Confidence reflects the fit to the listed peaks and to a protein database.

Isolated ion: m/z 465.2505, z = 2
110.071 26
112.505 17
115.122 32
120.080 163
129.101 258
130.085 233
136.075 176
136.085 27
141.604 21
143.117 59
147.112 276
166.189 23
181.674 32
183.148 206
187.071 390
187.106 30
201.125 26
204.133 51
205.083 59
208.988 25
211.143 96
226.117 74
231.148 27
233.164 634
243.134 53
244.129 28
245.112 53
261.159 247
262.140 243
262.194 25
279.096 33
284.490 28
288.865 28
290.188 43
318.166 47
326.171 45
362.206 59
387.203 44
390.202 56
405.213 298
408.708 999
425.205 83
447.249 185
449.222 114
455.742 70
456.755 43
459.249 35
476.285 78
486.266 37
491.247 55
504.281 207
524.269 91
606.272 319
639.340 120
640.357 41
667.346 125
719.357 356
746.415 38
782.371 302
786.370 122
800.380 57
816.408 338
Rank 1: IPLDESAGK
Estimated confidence: 99%
Mods: none
Molecular formula: C40H68N10O15
Calculated mass: 928.4866 Da
Precursor error: -0.1 ppm
Measured neutral mass: 928.486 Da
Order not fixed by the main ion series: S6-A7
Peak assignments:
408.708: y8^2
719.357: y7
816.408: y8
606.272: y6
147.112: y1
129.101: y1-H2O
130.085: y1-NH3
183.148: a2
211.143: b2
362.206: y4
491.247: y5
204.133: y2
326.171: int(PLD)
187.106: y2-NH3

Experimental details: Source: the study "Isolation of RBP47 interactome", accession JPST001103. Source organism: Arabidopsis thaliana. Sample details: material: leaf; extract: anti-GFP immunoprecipitate, on-bead tryptic digest. Enzymatic digestion was performed using trypsin. Instrument of acquisition: LTQ Orbitrap.